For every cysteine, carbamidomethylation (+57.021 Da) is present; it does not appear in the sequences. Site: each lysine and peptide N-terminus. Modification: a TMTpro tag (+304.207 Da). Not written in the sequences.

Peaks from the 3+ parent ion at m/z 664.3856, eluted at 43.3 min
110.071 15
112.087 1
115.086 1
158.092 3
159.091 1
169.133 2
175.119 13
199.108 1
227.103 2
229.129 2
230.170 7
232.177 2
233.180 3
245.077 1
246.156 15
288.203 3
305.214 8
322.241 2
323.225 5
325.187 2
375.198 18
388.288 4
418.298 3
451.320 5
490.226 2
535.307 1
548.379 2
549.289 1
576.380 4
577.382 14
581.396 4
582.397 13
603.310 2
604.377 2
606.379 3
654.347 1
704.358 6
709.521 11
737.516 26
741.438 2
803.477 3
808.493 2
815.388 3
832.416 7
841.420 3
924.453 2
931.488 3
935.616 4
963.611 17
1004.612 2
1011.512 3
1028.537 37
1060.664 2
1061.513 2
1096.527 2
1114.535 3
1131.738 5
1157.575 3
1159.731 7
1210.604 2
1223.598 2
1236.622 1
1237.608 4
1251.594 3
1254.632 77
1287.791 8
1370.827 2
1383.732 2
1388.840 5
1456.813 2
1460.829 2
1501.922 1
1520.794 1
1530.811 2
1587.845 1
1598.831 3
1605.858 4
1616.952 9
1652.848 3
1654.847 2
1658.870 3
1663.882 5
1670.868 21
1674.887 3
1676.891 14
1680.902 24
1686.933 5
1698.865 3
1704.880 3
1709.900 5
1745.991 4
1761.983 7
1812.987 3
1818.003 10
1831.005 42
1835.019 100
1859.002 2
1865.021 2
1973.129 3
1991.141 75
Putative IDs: {"KPEPVQTLDEAR": "firm, 99%"}
PTMs: only the fixed ones
Elemental formula: C75[13C]14H149N19[15N]4O27
Explained intensity: 49%
Backbone bonds with an ion: 11 of 11
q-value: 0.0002
Organism: Rattus norvegicus
Measured neutral mass: 1990.135 Da
Residues whose order the peaks leave open: none
Peak labels:
112.087	Imm-R-NH3
158.092	y1-NH3
175.119	y1
229.129	y2-NH3
246.156	y2
305.214	intact tag
325.187	internal-PVQ
375.198	y3
490.226	y4
603.310	y5
654.347	internal-PVQTLD
704.358	y6
709.521	a1
737.516	b1
815.388	y7-NH3
832.416	y7
931.488	y8
935.616	a3
963.611	b3
1011.512	y9-NH3
1028.537	y9
1060.664	b4
1131.738	a5
1157.575	y10
1159.731	b5
1236.622	y11-H2O
1237.608	y11-NH3
1254.632	y11
1287.791	b6
1370.827	b7-H2O
1388.840	b7
1501.922	b8
1616.952	b9
1745.991	b10
1991.141	precursor

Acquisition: The sample material stems from Rattus norvegicus. Conditions of this sample: material: hippocampus; time: young adult (8 weeks old at start); tmt mix: ethanol gavage and water gavage rats; fraction: 24. Protease for the digest: trypsin. Tandem mass spectra were obtained on Q Exactive HF.